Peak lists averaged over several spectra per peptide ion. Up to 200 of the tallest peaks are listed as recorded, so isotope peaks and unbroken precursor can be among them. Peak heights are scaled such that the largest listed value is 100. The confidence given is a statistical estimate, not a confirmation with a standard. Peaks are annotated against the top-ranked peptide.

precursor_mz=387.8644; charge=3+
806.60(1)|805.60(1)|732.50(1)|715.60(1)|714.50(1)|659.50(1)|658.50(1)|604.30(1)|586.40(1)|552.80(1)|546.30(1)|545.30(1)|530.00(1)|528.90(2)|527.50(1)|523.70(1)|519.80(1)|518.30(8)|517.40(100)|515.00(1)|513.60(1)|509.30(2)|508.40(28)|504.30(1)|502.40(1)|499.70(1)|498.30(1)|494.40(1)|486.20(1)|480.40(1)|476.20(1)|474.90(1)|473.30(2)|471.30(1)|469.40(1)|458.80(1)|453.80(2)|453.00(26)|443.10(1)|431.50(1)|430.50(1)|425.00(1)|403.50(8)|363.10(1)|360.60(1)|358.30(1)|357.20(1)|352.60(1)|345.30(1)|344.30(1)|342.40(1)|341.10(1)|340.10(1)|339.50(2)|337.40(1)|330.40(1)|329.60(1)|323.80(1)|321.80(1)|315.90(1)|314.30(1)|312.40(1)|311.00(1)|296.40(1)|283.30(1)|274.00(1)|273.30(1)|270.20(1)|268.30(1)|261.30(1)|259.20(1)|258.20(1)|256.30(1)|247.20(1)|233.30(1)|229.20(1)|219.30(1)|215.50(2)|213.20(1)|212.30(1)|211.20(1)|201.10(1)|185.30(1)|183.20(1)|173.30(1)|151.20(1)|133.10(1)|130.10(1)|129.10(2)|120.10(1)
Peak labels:
517.40,y_9++
508.40,b_9++ or y_9-H2O++
453.00,y_8++
403.50,y_7++
129.10,y_1-H2O
Possible identities:
1) QEVFEPLDGK	0.99
Chemical formula: C52H80N12O18
Protein: NEDD8-activating enzyme E1 catalytic subunit (uba3, Q09765)
Location: 241-250

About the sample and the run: Material from Schizosaccharomyces pombe was analysed. Peptides were fragmented with CID. Low-resolution MS/MS; allow 0.5 m/z on fragment masses.